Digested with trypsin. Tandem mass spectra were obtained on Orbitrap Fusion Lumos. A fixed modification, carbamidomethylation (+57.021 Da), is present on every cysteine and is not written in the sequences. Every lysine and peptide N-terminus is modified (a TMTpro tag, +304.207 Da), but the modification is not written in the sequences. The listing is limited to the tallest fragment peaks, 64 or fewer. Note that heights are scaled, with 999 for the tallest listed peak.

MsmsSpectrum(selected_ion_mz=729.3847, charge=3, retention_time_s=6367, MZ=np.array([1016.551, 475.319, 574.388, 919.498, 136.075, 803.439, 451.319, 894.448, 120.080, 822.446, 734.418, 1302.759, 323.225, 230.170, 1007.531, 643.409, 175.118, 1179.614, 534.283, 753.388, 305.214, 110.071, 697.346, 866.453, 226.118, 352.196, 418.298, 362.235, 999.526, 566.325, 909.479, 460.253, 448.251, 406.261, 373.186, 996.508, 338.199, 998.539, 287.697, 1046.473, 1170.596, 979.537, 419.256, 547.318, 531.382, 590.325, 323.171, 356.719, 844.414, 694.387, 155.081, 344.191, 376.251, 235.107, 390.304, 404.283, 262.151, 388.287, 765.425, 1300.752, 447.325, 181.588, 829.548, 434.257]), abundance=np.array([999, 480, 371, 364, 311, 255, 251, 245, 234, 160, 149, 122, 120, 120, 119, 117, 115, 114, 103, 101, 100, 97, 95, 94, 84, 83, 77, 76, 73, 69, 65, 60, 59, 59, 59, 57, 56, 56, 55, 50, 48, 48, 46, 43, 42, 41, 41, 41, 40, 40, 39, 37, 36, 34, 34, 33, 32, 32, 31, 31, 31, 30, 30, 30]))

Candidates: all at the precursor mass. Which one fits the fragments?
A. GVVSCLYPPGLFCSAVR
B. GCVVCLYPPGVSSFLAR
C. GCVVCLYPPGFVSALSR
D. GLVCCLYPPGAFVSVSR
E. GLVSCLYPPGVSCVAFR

Answer D: GLVCCLYPPGAFVSVSR.

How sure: 99%
Peak assignments:
  175.118 y1
  262.151 y2
  448.251 y4
  547.318 y5
  694.387 y6
  765.425 y7
  822.446 y8
  919.498 y9
  460.253 y9++
  1016.551 y10
  1179.614 y11
  362.235 b1
  475.319 b2
  574.388 b3
  734.418 b4
  894.448 b5
  1007.531 b6
  1170.596 b7
  344.191 y3-NH3
  998.539 y10-H2O
  999.526 y10-NH3
  447.325 a2
  866.453 a5
  979.537 a6
  155.081 int(PG)
  226.118 int(PGA)
  323.171 int(PPGA)
  373.186 int(PGAF)
  120.080 imm(F)
  136.075 imm(Y)
  305.214 tag ion